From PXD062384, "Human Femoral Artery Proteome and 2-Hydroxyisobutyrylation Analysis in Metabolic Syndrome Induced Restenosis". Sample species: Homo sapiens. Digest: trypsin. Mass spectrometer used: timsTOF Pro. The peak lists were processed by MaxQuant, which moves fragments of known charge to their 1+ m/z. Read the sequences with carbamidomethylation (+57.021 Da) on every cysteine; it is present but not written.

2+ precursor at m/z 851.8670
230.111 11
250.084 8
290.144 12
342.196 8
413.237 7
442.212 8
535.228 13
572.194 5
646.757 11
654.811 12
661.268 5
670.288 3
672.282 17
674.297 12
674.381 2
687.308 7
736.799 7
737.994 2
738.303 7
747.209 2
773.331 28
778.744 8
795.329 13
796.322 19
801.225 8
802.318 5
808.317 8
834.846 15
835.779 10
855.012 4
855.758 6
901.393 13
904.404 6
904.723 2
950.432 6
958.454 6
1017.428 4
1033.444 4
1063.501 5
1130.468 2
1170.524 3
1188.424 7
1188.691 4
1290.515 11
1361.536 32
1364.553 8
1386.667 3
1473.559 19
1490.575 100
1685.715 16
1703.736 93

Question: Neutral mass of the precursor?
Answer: (m/z − 1.00728) × 2 = 1701.719 Da.

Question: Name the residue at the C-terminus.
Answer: Arginine, R.

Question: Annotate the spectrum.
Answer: 290.14 = y2 +DR | 535.23 = y4 +NM | 672.28 = y5 +H | 773.33 = y6 +T | 901.39 = y7 +Q | 1130.47 = y9 +ND | 1290.52 = y10 +C | 1361.54 = y11 +A | 1490.58 = y12 +E | 795.33 = y13²⁺ +V | 342.20 = b3 +LVE | 413.24 = b4 +A | 687.31 = b6 +CN | 1473.56 = y12-NH3 | 736.80 = y12-H2O²⁺ | 670.29 = b6-NH3 | 230.11 = int QT

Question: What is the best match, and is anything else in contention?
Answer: {"LVEACNDQTHNMDR": 0.99}

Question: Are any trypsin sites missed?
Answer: Zero missed sites.

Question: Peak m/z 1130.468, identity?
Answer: For m/z 1130.468, the assignment is y9: the last 9 residues (NDQTHNMDR), charge 1+.

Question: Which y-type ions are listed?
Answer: y2, y4, y5, y6, y7, y9, y10, y11, y12 and y13.

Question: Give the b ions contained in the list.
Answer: b3, b4 and b6.